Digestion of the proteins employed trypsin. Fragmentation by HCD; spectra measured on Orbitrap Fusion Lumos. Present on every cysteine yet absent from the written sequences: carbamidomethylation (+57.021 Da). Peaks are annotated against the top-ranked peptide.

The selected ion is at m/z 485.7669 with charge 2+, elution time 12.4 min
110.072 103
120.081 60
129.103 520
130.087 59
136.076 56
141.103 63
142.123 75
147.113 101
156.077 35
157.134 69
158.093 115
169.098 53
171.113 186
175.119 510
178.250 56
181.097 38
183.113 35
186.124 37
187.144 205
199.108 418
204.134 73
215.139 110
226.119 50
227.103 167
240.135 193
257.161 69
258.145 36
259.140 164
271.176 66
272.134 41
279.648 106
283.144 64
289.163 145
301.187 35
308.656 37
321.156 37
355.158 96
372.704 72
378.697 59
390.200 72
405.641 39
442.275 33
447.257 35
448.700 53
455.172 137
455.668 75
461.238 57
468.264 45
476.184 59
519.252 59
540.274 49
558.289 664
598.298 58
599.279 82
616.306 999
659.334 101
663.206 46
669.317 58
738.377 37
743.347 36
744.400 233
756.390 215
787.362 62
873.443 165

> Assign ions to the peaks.
* 147.113 = y1
* 204.134 = y2
* 390.200 = y4
* 461.238 = y5
* 558.289 = y6
* 279.648 = y6++
* 659.334 = y7
* 756.390 = y8
* 378.697 = y8++
* 215.139 = b2
* 129.103 = y1-H2O
* 130.087 = y1-NH3
* 186.124 = y2-H2O
* 540.274 = y6-H2O
* 738.377 = y8-H2O
* 187.144 = a2
* 226.119 = int PAG

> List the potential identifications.
ITPTPAGEGK [very high, 99%]